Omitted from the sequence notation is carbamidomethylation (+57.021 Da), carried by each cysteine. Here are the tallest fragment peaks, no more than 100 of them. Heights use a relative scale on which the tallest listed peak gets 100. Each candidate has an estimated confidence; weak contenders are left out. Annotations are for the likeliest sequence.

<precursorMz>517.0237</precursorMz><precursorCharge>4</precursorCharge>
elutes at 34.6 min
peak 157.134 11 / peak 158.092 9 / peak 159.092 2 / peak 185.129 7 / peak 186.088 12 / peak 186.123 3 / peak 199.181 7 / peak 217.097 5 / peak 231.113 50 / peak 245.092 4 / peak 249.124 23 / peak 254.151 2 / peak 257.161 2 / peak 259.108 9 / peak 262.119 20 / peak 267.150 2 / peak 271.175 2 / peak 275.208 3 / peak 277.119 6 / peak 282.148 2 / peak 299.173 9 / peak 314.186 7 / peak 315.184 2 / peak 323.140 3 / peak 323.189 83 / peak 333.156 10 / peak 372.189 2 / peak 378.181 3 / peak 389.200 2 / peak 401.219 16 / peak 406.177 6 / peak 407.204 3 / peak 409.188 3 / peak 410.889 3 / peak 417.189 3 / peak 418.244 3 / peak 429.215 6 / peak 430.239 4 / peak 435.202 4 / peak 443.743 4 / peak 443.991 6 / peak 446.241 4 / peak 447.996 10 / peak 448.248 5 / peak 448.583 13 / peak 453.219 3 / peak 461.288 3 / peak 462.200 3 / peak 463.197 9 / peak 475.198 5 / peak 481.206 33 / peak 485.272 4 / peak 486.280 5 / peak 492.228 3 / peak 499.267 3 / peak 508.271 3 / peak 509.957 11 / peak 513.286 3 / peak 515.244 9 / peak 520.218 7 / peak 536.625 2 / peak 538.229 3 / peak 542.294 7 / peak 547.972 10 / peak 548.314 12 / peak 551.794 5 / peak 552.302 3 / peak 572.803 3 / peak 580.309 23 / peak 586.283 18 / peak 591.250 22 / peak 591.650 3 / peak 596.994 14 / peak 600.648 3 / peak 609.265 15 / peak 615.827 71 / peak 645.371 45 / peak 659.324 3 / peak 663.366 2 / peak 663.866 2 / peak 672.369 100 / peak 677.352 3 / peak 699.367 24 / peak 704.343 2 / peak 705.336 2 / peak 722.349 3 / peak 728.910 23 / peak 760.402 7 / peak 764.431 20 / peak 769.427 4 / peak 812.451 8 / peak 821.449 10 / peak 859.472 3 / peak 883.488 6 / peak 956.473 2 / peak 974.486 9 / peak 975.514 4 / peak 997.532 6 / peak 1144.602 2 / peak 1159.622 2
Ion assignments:
275.208 y2 +KK
461.288 y3 +W
548.314 y4 +S
645.371 y5 +P
323.189 y5++
760.402 y6 +D
859.472 y7 +V
430.239 y7++
974.486 y8 +D
551.794 y9++ +K
1159.622 y10 +G
580.309 y10++
615.827 y11++ +A
410.889 y11+++
672.369 y12++ +I
448.583 y12+++
728.910 y13++ +I
486.280 y13+++
764.431 y14++ +A
509.957 y14+++
821.449 y15++ +N
547.972 y15+++
596.994 y16+++ +F
447.996 y16++++
277.119 b2 +EF
538.229 b4 +FN
609.265 b5 +A
722.349 b6 +I
314.186 y5-H2O++
372.189 y6-NH3++
956.473 y8-H2O
663.366 y12-H2O++
663.866 y12-NH3++
812.451 y15-H2O++
259.108 b2-H2O
406.177 b3-H2O
520.218 b4-H2O
591.250 b5-H2O
704.343 b6-H2O
705.336 b6-NH3
249.124 a2
157.134 int. AI-CO
158.092 int. NA-CO
185.129 int. AI
186.088 int. NA
186.123 int. GK
257.161 int. AGK
262.119 int. FN
299.173 int. NAI
315.184 int. WK
333.156 int. FNA
409.188 int. FFN
446.241 int. FNAI
499.267 int. PSWK
159.092 immonium W
448.248 y16++++ isotope
Possible peptides:
1. EFFNAIIAGKDVDPSWKK (confidence 0.99)
Modifications: none
Formula: C97H145N23O27
Calculated mass: 2064.0680 Da
Precursor mass error: -1.1 ppm
Matched intensity: 71%
Bonds covered: 15 of 17
Species: Mus musculus

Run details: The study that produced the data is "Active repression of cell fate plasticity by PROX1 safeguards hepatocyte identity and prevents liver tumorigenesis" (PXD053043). Species of origin: Mus musculus. Peptides were generated by digestion with trypsin. Instrument = Orbitrap Exploris 480; fragmentation = HCD.